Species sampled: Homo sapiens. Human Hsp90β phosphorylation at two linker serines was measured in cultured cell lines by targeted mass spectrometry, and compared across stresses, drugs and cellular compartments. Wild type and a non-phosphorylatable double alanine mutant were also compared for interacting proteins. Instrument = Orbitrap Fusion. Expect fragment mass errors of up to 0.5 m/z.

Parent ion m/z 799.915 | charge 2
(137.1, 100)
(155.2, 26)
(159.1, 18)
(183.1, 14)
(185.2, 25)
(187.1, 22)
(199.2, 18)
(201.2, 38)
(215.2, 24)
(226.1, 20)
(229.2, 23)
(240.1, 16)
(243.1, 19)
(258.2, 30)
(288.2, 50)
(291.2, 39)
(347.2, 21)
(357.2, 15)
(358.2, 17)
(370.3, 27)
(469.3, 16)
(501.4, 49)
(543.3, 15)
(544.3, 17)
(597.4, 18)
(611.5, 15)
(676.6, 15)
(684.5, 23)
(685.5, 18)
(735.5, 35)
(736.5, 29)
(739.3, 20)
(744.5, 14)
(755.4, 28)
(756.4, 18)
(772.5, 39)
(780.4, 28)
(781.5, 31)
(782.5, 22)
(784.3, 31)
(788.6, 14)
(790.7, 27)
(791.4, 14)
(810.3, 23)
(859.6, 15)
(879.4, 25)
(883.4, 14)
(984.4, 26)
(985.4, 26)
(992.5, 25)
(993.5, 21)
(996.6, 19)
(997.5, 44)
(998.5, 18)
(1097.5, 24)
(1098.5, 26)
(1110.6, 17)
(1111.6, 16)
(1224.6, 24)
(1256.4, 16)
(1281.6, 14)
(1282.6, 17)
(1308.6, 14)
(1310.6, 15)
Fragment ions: y1 +K(+8.01) at 155.2; y2 +A at 226.1; y4 +GS at 370.3; y5 +V at 469.3; y7 +GA at 597.4; y8 +S at 684.5; y9 +A at 755.4; y10 +Q at 883.4; y11 +N at 997.5; y12 +L at 1110.6; y13 +N at 1224.6; y1-H2O at 137.1; b3-H2O at 258.2; b4-H2O at 357.2; b10-H2O at 984.4; a4 at 347.2; y11 M+1 at 998.5
Likeliest peptide: STSVNLNQASGAVGSAK(+8.01)
ID confidence: very strong
PTMs: a heavy SILAC label on K17 | Intensity explained: 30% | Bonds covered: 11 of 16 | Species: Homo sapiens | Order not fixed by the main ion series: S1-V4, G11-A12, G14-S15